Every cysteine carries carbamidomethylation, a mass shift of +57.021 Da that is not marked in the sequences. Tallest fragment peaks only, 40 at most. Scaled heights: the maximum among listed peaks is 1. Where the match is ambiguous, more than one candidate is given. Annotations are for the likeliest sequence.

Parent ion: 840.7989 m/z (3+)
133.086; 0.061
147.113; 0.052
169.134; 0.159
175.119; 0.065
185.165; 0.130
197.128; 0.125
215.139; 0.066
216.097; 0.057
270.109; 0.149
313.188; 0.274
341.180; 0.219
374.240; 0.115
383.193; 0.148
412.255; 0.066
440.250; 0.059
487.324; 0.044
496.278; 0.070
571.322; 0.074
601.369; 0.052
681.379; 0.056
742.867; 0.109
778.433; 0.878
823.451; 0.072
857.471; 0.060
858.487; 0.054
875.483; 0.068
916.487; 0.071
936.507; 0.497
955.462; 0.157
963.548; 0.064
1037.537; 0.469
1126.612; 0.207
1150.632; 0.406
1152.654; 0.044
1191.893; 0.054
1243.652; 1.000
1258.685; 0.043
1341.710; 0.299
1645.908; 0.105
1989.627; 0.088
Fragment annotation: 778.433 is y8 | 936.507 is y10 | 1037.537 is y11 | 1150.632 is y12 | 313.188 is int(GVGV) | 270.109 is int(PGD) | 383.193 is int(LPGD) | 197.128 is b2-H2O | 1645.908 is y17 | 823.451 is y17^2 | 496.278 is int(PGDLI) | 875.483 is b8 | 215.139 is b2 | 175.119 is y1 | 857.471 is b8-H2O | 440.250 is y9^2 | 681.379 is y7
Potential peptides:
1. LTSVM(ox)TLLPGDLILTGTPGGVGVHR (90%)
PTMs: oxidation on M5; Theoretical neutral mass: 2519.3781 Da; Precursor error: -1.3 ppm; Explained intensity: 53%; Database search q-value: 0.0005; Source protein: Fumarylacetoacetate hydrolase domain-containing protein 2 isoform X2 (LOC113494914, A0A7E5VLT0); Position in protein: 272-296; Neutral mass: 2519.375 Da; Order not fixed by the main ion series: L1-T2, S3-L8, P9-I13, G19-H24

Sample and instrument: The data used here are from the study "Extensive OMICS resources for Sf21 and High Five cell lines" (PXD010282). Organisms in this study: Spodoptera frugiperda and Trichoplusia ni. Conditions of this sample: strain: High Five; material: cells; extract: tryptic peptides, high pH reversed-phase prefractionated; method: MaxQuant Andromeda peak list, HCD FTMS. Cleavage enzyme: trypsin. The peak lists were processed by MaxQuant, which moves fragments of known charge to their 1+ m/z.